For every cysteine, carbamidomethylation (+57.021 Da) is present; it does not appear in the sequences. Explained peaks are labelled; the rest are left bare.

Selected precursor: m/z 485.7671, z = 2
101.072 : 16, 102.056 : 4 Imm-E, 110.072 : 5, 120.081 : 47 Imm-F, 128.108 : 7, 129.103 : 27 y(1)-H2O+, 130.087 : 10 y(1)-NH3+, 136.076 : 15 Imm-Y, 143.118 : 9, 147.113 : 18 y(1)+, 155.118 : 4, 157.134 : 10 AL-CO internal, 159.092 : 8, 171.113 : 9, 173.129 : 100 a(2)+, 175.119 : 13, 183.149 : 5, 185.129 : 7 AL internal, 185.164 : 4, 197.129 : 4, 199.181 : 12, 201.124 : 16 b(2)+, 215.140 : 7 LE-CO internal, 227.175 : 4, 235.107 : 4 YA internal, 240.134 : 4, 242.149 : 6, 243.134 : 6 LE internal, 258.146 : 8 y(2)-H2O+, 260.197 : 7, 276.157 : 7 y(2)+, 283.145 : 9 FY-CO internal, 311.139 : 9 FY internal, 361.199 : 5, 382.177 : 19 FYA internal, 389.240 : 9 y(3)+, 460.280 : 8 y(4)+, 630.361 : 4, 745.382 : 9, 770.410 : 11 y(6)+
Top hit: TVFYALEK
Reliability: 0.90
Other possibilities: SLYFAELK, 0.10
Elemental formula: C47H71N9O13
Calculated monoisotopic mass: 969.5171 Da
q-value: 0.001

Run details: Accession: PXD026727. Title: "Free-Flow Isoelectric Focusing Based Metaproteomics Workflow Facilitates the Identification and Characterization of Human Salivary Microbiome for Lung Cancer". Enzyme used for proteolysis: trypsin. The peptide ions were fragmented by HCD; the mass spectrometer was Q Exactive Plus.